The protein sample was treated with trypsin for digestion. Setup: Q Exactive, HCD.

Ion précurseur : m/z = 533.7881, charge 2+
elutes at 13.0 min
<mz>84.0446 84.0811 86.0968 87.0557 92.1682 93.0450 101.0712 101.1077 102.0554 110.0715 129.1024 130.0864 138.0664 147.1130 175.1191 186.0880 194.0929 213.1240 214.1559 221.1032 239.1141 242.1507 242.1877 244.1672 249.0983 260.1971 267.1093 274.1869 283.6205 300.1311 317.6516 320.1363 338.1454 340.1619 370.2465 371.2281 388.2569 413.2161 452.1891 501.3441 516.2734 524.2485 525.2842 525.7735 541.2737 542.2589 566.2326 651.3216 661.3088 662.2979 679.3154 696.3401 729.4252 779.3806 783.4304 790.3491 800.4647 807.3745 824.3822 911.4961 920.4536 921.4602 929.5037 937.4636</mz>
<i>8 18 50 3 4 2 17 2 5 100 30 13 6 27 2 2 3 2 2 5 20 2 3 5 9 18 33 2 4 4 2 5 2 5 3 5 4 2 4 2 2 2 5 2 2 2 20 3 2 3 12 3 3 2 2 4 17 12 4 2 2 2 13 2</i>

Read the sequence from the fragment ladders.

Neutral mass 1065.562 Da (precursor m/z 533.7881, 2+).

From the C-terminus, the y series, with water plus one proton (19.018) as its origin:
y1 147.1130: +128.0952 = K
y2 260.1971: +113.0841 = L/I
y3 388.2569: +128.0598 = Q
y4 501.3441: +113.0872 = L/I
y6 729.4252: +228.0811 = maybe M + P, or N + N; order not shown
y7 800.4647: +71.0395 = A
y8 929.5037: +129.0390 = E
From the final y ion to the full peptide (MH+): 137.07 = H

The b ladder begins at 1.007 (a proton) and is read from the N-terminus:
b2 267.1093: +266.1020 = maybe E + H; order not shown
b3 338.1454: +71.0361 = A
b4 452.1891: +114.0437 = N
b5 566.2326: +114.0435 = N
b6 679.3154: +113.0828 = L/I
b7 807.3745: +128.0591 = Q
b8 920.4536: +113.0791 = L/I
Delta mass, final b ion to full peptide (MH+ minus water): 128.10 = K

The peptide in the match is HEANNLQLK, at 1065.557 Da by calculation. Caveat: nothing in these steps tells L from I.

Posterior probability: 99%
Ions assigned: H immonium 110.0715, L/I immonium 86.0968, b2+ 267.1093, y1-H2O+ 129.1024, y1+ 147.1130, b5+ 566.2326, a2+ 239.1141, y2+ 260.1971, K-NH3 immonium 84.0811, y7+ 800.4647, Q immonium 101.0712, y8+ 929.5037, y1-NH3+ 130.0864, b7+ 807.3745, b6+ 679.3154, b2-H2O+ 249.0983, E-H2O immonium 84.0446, y3-NH3+ 371.2281, b3-H2O+ 320.1363, b6++ 340.1619, E immonium 102.0554, b5++ 283.6205, b4+ 452.1891, y3+ 388.2569, b7-NH3+ 790.3491, int ANN 300.1311, y2-H2O+ 242.1877, N immonium 87.0557, y6+ 729.4252, y3-H2O+ 370.2465, a6+ 651.3216, int ANNL 413.2161, int AN 186.0880, b3+ 338.1454, y7-NH3+ 783.4304, b8+ 13C 921.4602, y4+ 501.3441, b8+ 920.4536, K immonium 101.1077, int LQ 242.1507, y8-H2O+ 911.4961, a7+ 779.3806, int LQ-CO 214.1559, b6-H2O+ 661.3088